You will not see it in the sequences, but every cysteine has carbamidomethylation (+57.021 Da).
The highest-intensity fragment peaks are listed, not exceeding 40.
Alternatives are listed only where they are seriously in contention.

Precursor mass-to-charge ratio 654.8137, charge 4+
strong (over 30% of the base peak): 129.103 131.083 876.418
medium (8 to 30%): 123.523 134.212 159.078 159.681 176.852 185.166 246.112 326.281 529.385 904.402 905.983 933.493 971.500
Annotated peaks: 529.385 is y4 | 905.983 is y16++ | 971.500 is y17++ | 159.078 is b2 | 246.112 is b3 | 129.103 is y1-H2O | 131.083 is a2
Leading candidate: SASANDEMGERLPNDQGAEDLRIK
Assignment confidence: possible, 60%
Other contenders: none in contention

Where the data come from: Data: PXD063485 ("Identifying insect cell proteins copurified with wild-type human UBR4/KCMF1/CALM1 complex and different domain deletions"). Sample species: Trichoplusia ni. Protease used: trypsin. The measurements used Orbitrap Exploris 480 as the mass spectrometer and HCD for fragmentation.